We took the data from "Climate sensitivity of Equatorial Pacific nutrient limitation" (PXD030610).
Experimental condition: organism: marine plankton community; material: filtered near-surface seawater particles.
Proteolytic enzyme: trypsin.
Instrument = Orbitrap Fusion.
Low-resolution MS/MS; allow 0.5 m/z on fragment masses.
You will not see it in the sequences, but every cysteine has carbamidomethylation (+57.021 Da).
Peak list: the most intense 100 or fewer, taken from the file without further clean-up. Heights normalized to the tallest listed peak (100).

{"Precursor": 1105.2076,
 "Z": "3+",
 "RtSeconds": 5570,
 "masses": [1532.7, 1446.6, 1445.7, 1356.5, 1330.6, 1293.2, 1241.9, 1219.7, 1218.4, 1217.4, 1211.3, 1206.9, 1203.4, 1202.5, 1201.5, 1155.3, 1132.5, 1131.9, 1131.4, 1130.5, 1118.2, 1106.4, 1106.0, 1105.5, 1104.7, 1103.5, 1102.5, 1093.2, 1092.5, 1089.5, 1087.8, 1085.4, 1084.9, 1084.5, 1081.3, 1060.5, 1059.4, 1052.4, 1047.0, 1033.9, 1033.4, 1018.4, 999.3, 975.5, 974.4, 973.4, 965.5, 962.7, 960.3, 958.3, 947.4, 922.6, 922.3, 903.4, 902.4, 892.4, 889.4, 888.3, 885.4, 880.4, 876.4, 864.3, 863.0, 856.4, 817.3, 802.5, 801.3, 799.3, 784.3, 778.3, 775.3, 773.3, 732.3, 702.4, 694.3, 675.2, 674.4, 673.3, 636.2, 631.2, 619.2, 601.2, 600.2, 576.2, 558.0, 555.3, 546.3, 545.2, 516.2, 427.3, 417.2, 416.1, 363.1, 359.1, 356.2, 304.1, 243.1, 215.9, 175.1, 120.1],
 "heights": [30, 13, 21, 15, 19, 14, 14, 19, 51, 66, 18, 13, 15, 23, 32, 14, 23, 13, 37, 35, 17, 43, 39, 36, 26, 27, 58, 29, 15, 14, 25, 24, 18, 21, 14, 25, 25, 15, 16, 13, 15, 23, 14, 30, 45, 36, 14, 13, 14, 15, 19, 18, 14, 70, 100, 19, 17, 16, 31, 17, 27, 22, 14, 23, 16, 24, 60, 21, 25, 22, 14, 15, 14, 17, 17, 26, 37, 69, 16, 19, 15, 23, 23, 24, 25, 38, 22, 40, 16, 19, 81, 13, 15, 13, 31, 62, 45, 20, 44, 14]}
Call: LELAQFDELAAFSQFASDLDEATQQQLER
Certainty: 0.99
Modified residues: none; Monoisotopic mass: 3312.5786 Da; Error: +6.7 ppm; Bond coverage: 23 of 28; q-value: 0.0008; Precursor neutral mass: 3312.601 Da; Order not fixed by the main ion series: L1-E2, E8-L9, F12-Q14, F15-A16
Annotated peaks: 902.4 y7+, 417.2 y3+, 903.4 y7+ iso1, 673.3 y5+, 1217.4 y10+, 304.1 y2+, 801.3 y6+, 1102.5 y9+, 1218.4 y10+ iso1, 243.1 b2+, 175.1 y1+, 545.2 y4+, 555.3 b5+, 674.4 y5+ iso1, 973.4 y8+, 1130.5 b10+, 1201.5 b11+, 356.2 b3+, 1532.7 y13+, 876.4 y15++, 1103.5 y9+ iso1, 1059.4 b9+, 784.3 y6-NH3+, 1085.4 y9-NH3+, 1202.5 b11+ iso1, 799.3 b7-H2O+, 1445.7 y12+, 1084.5 y9-H2O+, 1330.6 y11+, 427.3 b4+, 702.4 b6+, 817.3 b7+, 1092.5 y19++, 773.3 b14-H2O++, 120.1 imm. F, 1446.6 y12+ iso1